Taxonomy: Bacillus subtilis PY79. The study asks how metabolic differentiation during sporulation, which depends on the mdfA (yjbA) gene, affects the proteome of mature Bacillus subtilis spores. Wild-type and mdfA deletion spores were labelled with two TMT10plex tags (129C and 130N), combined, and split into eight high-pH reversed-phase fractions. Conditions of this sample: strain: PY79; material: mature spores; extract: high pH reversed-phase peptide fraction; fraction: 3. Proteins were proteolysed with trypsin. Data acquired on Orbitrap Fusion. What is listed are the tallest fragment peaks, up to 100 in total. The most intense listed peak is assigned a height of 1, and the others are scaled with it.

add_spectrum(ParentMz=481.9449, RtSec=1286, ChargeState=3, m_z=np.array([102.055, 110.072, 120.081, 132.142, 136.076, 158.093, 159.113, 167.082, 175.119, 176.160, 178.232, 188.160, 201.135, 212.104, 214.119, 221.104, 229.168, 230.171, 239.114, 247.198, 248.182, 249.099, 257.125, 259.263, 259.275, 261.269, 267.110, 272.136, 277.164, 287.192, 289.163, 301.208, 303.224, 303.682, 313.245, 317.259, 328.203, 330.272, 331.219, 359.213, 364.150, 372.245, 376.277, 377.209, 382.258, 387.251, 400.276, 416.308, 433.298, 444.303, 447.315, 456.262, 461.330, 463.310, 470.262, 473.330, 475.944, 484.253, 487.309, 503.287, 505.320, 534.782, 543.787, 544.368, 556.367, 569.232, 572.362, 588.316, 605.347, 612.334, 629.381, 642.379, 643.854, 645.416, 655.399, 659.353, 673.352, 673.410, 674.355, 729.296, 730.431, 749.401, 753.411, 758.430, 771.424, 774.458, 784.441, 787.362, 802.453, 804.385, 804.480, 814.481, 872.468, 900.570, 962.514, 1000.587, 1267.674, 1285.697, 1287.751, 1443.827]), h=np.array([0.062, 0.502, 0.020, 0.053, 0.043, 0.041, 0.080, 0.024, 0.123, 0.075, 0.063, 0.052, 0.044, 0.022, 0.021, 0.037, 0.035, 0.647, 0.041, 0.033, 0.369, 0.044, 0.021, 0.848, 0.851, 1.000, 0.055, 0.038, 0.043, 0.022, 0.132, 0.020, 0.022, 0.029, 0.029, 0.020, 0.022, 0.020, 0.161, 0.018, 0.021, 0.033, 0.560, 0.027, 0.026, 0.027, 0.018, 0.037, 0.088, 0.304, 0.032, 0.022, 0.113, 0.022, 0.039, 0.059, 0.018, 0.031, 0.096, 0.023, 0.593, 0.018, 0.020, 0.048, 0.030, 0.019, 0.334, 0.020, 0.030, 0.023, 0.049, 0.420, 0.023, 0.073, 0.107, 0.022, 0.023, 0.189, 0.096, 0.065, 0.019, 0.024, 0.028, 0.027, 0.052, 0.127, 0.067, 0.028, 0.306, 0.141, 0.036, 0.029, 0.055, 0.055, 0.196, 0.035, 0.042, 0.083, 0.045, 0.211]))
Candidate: [TMT6plex]-TLQTEHEK[TMT6plex]
Confidence: 99%
Mods: a TMT 6/10/11-plex tag on the N-terminus and a TMT 6/10/11-plex tag on K8; Theoretical neutral mass: 1442.8135 Da; Precursor error: -0.4 ppm; Share of listed intensity explained: 46%; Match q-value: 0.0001; Source protein: Spore germination protein GerD (gerD, P16450); Position in protein: 104-111
Identified fragments: 230.17 intact tag, 505.32 y_2, 376.28 y_1, 110.07 imm. H, 642.38 y_3, 572.36 b_3, 802.45 b_5, 444.30 b_2, 1443.83 precursor, 673.41 b_4, 331.22 b_1, 774.46 a_5, 655.40 b_4-18, 487.31 y_2-18, 645.42 a_4, 784.44 b_5-18, 102.06 imm. E, 872.47 y_5, 771.42 y_4, 544.37 a_3, 470.26 b_6(2+), 416.31 a_2, 753.41 y_4-18, 377.21 y_4-18(2+), 303.22 a_1, 475.94 precursor-18(3+), 534.78 b_7(2+)